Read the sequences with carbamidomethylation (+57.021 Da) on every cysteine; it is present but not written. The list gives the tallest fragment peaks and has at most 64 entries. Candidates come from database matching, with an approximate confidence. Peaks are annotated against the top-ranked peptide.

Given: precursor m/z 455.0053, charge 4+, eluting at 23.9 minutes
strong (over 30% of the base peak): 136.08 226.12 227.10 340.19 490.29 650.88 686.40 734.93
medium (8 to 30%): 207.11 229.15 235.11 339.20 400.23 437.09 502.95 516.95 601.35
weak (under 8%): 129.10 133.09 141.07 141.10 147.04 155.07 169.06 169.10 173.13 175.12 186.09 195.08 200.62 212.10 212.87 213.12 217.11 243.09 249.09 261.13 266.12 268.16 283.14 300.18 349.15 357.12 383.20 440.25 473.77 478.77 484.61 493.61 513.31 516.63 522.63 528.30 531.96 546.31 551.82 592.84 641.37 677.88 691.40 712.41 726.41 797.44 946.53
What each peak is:
175.12 → y1 +R
400.23 → y3 +PQ
200.62 → y3^2
513.31 → y4 +I
641.37 → y5 +Q
712.41 → y6 +A
946.53 → y8 +PH
473.77 → y8^2
551.82 → y9^2 +R
601.35 → y10^2 +V
650.88 → y11^2 +V
686.40 → y12^2 +A
734.93 → y13^2 +P
490.29 → y13^3
528.30 → y14^3 +N
235.11 → b2 +YA
349.15 → b3 +N
383.20 → y3-NH3
592.84 → y10-NH3^2
677.88 → y12-NH3^2
726.41 → y13-NH3^2
207.11 → a2
141.10 → int. PA-CO
169.10 → int. PA
186.09 → int. AN
212.10 → int. NP
226.12 → int. PQ
268.16 → int. PAV
283.14 → int. ANP
339.20 → int. QIP
136.08 → immonium Y
Assignment: YANPAVVRPHAQIPQR
Assignment confidence: 99%
Modifications: none
Bond coverage: 12 of 15
Order not fixed by the main ion series: Y1-A2, P9-H10, P14-Q15

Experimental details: Sample species: Homo sapiens. Experimental condition: material: breast milk. Note that fragmentation was by HCD.